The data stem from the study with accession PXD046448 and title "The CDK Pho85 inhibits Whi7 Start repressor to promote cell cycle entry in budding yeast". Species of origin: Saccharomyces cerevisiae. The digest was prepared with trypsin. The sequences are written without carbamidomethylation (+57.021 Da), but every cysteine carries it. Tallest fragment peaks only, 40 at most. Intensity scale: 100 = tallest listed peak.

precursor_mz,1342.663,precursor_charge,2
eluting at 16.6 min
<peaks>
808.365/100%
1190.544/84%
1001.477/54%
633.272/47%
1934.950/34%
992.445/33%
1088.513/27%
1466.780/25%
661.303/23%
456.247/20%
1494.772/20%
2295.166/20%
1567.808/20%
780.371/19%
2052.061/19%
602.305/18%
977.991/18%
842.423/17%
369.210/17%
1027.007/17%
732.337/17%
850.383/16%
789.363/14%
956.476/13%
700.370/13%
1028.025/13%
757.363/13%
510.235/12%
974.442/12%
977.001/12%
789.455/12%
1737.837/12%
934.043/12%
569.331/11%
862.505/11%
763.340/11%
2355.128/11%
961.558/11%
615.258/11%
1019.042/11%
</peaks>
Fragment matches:
633.272	y5
732.337	y6 +V
1001.477	y9 +PTA
1088.513	y10 +S
1494.772	y14
2355.128	y22
661.303	b6
808.365	b7 +F
992.445	b9 +PS
1190.544	b11 +PT
842.423	b16++
977.001	b19++ +PTA
2052.061	b20 +V
615.258	y5-H2O
974.442	b9-H2O
1934.950	b19-H2O
780.371	a7
369.210	internal-PTAV
Interpretation: SKNAEMFPSPTPPLVSPTAVIEEEN
How sure: high, 90%
Modified residues: none; Formula: C118H186N28O41S; Monoisotopic mass: 2683.3051 Da; Share of listed intensity explained: 63%; Cleavages seen: 9 of 24; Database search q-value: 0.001; Species: Saccharomyces cerevisiae; Peptide ends: one end was not made by the enzyme